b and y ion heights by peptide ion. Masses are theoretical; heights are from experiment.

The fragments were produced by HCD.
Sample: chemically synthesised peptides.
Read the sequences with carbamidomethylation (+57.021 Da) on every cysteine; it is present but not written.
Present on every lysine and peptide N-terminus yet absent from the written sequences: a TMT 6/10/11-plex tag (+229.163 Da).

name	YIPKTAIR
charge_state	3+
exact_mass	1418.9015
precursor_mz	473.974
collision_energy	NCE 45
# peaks
175.119=1000 "y1" | 288.203=70 "y2" |
359.240=80 "y3" | 393.234=890 "b1" |
457.803=200 "y6^2" | 460.288=90 "y4" |
480.818=250 "b4^2" | 506.318=620 "b2" |
514.345=110 "y7^2" | 531.342=240 "b5^2" |
566.860=60 "b6^2" | 914.598=220 "y6"

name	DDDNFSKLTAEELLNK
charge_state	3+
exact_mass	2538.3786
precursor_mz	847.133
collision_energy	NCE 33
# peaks
345.197=571 "b1" | 376.276=857 "y1" |
460.224=428 "b2" | 490.319=857 "y2" |
575.251=1000 "b3" | 603.403=571 "y3" |
640.830=714 "b7^2" | 697.372=571 "b8^2" |
716.487=286 "y4" | 747.896=571 "b9^2" |
783.414=286 "b10^2" | 845.529=143 "y5" |
912.457=1000 "b12^2" | 923.394=143 "b6" |
968.999=714 "b13^2" | 974.572=143 "y6" |
983.075=571 "y13^2" | 1025.541=428 "b14^2" |
1040.588=428 "y14^2" | 1045.609=428 "y7" |
1146.657=286 "y8" | 1259.741=286 "y9"

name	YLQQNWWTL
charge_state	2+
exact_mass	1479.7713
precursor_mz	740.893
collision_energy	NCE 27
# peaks
132.102=30 "y1" | 233.150=420 "y2" |
419.229=130 "y3" | 506.318=90 "b2" |
634.376=190 "b3" | 762.435=250 "b4" |
876.478=770 "b5" | 1062.557=1000 "b6" |
1248.636=240 "b7"

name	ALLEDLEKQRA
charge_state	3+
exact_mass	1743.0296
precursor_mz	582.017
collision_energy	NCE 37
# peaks
301.207=135 "b1" | 366.240=162 "y4^2" |
414.291=162 "b2" | 487.303=1000 "y6^2" |
527.375=135 "b3" | 544.817=108 "y7^2" |
656.418=81 "b4" | 665.880=27 "y9^2" |
685.918=54 "b8^2" | 722.422=54 "y10^2" |
749.948=27 "b9^2" | 771.445=297 "b5"

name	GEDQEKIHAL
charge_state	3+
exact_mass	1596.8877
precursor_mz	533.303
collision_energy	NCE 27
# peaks
203.139=80 "y2" | 340.198=360 "y3" |
405.774=60 "y5^2" | 416.234=20 "b2" |
453.282=60 "y4" | 531.261=240 "b3" |
534.324=260 "y7^2" | 573.314=480 "b6^2" |
629.856=1000 "b7^2" | 659.320=20 "b4" |
698.385=120 "b8^2"

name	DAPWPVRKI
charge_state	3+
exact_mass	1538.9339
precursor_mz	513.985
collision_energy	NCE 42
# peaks
132.102=10 "y1" | 323.234=10 "y3^2" |
345.197=380 "b1" | 416.234=800 "b2" |
421.295=90 "y5^2" | 489.360=150 "y2" |
513.287=170 "b3" | 514.334=1000 "y6^2" |
526.298=60 "b7^2" | 562.861=110 "y7^2" |
598.379=410 "y8^2" | 645.461=10 "y3" |
699.366=260 "b4" | 744.529=10 "y4" |
796.419=10 "b5" | 841.582=50 "y5" |
895.488=20 "b6" | 1027.661=10 "y6"

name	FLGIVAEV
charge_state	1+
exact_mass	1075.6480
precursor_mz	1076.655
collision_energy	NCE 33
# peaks
318.166=10 "y3" | 377.239=750 "b1" |
417.234=10 "y4" | 490.323=500 "b2" |
547.344=1000 "b3" | 660.428=940 "b4" |
759.497=480 "b5" | 830.534=180 "b6" |
959.576=70 "b7"

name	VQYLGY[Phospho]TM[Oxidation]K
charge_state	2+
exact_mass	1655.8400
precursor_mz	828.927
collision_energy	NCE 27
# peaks
329.239=1000 "b1" | 376.276=440 "y1" |
457.297=710 "b2" | 523.311=120 "y2" |
620.361=580 "b3" | 624.359=150 "y3" |
733.445=720 "b4" | 790.466=90 "b5" |
867.388=90 "y4" | 924.410=530 "y5" |
1033.496=100 "b6" | 1037.494=350 "y6" |
1134.543=130 "b7" | 1200.557=300 "y7" |
1281.579=100 "b8" | 1328.616=110 "y8"

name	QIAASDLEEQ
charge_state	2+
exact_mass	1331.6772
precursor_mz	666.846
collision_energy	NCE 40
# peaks
147.076=490 "y1" | 276.119=20 "y2" |
358.229=490 "b1" | 471.313=370 "b2" |
542.350=470 "b3" | 613.387=260 "b4" |
700.419=90 "b5" | 815.446=1000 "b6" |
928.530=160 "b7" | 1057.573=60 "b8"

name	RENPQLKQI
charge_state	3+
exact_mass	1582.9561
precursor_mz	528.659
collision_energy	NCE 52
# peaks
132.102=136 "y1" | 193.639=545 "b1^2" |
258.161=477 "b2^2" | 260.160=45 "y2" |
315.182=636 "b3^2" | 363.708=523 "b4^2" |
386.271=1000 "b1" | 427.738=909 "b5^2" |
484.280=91 "b6^2" | 515.314=432 "b2" |
617.418=545 "y3" | 629.357=545 "b3" |
726.410=250 "b4" | 730.502=182 "y4" |
854.468=341 "b5" | 967.552=205 "b6"

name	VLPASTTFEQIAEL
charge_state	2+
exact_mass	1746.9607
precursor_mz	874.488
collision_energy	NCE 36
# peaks
132.102=52 "y1" | 261.145=103 "y2" |
329.239=362 "b1" | 442.323=931 "b2" |
610.413=569 "b4" | 697.445=448 "b5" |
798.492=517 "b6" | 899.540=1000 "b7" |
1046.608=310 "b8" | 1175.651=621 "b9" |
1303.710=448 "b10"